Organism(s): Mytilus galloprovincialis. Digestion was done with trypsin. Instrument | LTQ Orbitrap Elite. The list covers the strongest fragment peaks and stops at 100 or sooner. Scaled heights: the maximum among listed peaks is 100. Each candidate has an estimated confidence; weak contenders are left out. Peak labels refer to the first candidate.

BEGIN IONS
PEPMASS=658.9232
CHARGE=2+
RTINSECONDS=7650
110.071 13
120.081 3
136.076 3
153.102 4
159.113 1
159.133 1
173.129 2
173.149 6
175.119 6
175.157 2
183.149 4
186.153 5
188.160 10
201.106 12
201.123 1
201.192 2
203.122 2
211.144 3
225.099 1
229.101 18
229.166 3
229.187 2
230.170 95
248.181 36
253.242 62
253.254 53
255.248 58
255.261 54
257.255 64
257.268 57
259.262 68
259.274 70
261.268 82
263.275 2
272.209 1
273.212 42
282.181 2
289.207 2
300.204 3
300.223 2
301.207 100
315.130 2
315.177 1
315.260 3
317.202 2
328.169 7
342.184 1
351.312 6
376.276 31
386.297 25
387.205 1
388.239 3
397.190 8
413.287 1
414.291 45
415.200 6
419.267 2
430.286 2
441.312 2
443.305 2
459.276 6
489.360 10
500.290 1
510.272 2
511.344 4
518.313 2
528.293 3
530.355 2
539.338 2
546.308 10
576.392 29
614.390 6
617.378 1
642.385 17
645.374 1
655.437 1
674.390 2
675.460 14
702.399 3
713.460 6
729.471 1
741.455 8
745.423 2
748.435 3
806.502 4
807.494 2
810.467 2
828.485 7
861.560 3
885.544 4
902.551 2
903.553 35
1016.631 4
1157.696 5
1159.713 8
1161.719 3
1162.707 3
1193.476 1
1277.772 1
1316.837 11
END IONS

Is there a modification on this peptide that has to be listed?
Yes. Modification entry: a TMT 6/10/11-plex tag on the N-terminus and a TMT 6/10/11-plex tag on K8.

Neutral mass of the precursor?
In daltons, 1315.832, from (m/z − 1.00728) × 2.

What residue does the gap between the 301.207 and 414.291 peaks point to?
Taking the difference yields 113.084, in agreement with leucine or isoleucine (L/I), residue mass 113.084.

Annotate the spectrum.
230.170 → tag ion
273.212 → a1
301.207 → b1
328.169 → int. PMV
342.184 → int. LPM
376.276 → y1
386.297 → a2
414.291 → b2
415.200 → int. PMVS
489.360 → y2
511.344 → b3
576.392 → y3
614.390 → a4
642.385 → b4
675.460 → y4
713.460 → a5
741.455 → b5
806.502 → y5
810.467 → b6-H2O
828.485 → b6
885.544 → y6-H2O
903.553 → y6
1016.631 → y7
1316.837 → prec

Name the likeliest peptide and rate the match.
[+229.1629]-ALPMVSIK[+229.1629]
Confidence: 0.99

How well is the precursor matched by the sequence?
m/z (calc) = 658.9224; error = +1.2 ppm.

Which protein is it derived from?
Kynurenine 3-monooxygenase (KMO, A0A8B6GCU5), residues 282 to 289 (shared; other genes: 3).

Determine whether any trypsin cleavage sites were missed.
There are none.

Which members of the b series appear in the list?
b1, b2, b3, b4, b5 and b6.